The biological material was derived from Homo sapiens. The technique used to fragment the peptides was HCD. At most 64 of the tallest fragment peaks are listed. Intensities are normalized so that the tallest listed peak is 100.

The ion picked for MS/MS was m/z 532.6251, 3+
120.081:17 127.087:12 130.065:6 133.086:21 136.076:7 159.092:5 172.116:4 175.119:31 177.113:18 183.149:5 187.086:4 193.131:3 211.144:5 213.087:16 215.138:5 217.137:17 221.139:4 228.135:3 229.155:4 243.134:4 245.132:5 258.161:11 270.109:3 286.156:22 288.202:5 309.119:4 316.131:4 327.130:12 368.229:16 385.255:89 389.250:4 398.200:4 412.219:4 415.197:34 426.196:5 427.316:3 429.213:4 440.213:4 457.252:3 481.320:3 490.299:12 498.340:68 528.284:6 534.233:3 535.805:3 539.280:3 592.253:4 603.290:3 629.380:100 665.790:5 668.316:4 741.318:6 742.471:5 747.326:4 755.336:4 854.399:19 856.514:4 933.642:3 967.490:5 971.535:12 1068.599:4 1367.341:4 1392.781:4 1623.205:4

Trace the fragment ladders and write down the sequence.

The 3+ precursor ion, m/z 532.6251, has neutral mass 1594.853 Da.

Beginning at water plus a proton (19.018), read the y ions from the C-terminus:
y1 175.119: +156.101 = R
y2 288.202: +113.083 = L/I
y3 385.255: +97.053 = P
y4 498.340: +113.085 = L/I
y5 629.380: +131.040 = M
y6 742.471: +113.091 = L/I
y ion 856.514: +114.043 = maybe N, or G + G
y ion 971.535: +115.021 = D
y ion 1068.599: +97.064 = P
From the last y ion to the whole peptide (MH+): 527.26 = residues not identified by this step

b series read N-terminus first; origin at a proton (1.007):
b2 286.156: +285.149 = perhaps E + R, or V + W (order unknown)
b3 415.197: +129.041 = E
b4 528.284: +113.087 = L/I
b ion 854.399: +326.115 = maybe Y + Y
b ion 967.490: +113.091 = L/I

Partial sequence: (285.149 Da)ELPD(114.043 Da)LMLPLR. Any L could be I.

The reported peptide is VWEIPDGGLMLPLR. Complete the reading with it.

VW accounts for the 285.149 gap (calc. 285.148).
GG accounts for the 114.043 gap (calc. 114.043).
Its calculated mass is 1594.854 Da, and the precursor gives 1594.853.

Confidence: 99%
Fragment assignments: 629.380 = y5+ | 385.255 = y3+ | 498.340 = y4+ | 415.197 = b3+ | 175.119 = y1+ | 286.156 = b2+ | 854.399 = b8+ | 217.137 = internal LM-CO | 213.087 = internal PD | 368.229 = y3-NH3+ | 327.130 = internal PDGG | 971.535 = y9+ | 258.161 = a2+ | 528.284 = b4+ | 967.490 = b9+ | 288.202 = y2+ | 245.132 = internal LM | 183.149 = internal IP-CO | 215.138 = internal EI-CO | 211.144 = internal IP | 742.471 = y6+ | 159.092 = immonium W | 856.514 = y8+ | 429.213 = internal WEI | 243.134 = internal EI | 316.131 = internal WE | 1068.599 = y10+ | 440.213 = internal PDGGL | 481.320 = y4-NH3+ | 270.109 = internal PDG | 228.135 = internal GGL | 193.131 = y3++